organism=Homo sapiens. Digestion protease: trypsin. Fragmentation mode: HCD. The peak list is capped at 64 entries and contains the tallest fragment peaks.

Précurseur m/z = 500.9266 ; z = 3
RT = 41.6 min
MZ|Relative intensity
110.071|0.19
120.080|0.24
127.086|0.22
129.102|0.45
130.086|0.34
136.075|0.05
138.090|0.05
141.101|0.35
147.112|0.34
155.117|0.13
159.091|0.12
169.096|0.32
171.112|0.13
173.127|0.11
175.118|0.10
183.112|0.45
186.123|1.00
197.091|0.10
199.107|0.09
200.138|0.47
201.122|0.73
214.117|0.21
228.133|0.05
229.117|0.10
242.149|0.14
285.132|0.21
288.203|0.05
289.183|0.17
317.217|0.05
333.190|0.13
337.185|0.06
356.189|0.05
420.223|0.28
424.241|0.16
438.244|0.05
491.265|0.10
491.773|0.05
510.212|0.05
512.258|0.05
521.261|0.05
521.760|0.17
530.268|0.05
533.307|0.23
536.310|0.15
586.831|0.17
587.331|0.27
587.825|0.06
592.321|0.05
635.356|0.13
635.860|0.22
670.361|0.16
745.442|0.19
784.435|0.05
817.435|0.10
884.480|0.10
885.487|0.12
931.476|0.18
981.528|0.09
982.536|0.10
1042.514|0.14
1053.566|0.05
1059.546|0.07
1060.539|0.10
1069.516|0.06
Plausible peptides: {"NVNIQNFHISWK picked at isotope +1": "90%"}
PTMs: none
Molecular formula: C69H102N20O18
Bonds covered: 9 of 11
From protein: Alpha-actinin-1 (ACTN1, P12814)
Position in protein: 163-174
Organism: Homo sapiens
Residues whose order the peaks leave open: N1-V2, N3-I4
Assignments: imm. H at 110.071, imm. F at 120.080, y(1)-H2O at 129.102, y(1)-NH3 at 130.086, y(1) at 147.112, imm. W at 159.091, a(2) at 186.123, b(2)-NH3 at 197.091, b(2) at 214.117, y(2) at 333.190, int. NIQ at 356.189, y(3) at 420.223, int. NFHI at 512.258, y(8)-H2O 2+ at 521.261, y(8)-NH3 2+ at 521.760, y(8) 2+ at 530.268, y(4) at 533.307, y(5) at 670.361, y(6) at 817.435, y(7) at 931.476, y(8)-NH3 at 1042.514, y(8) at 1059.546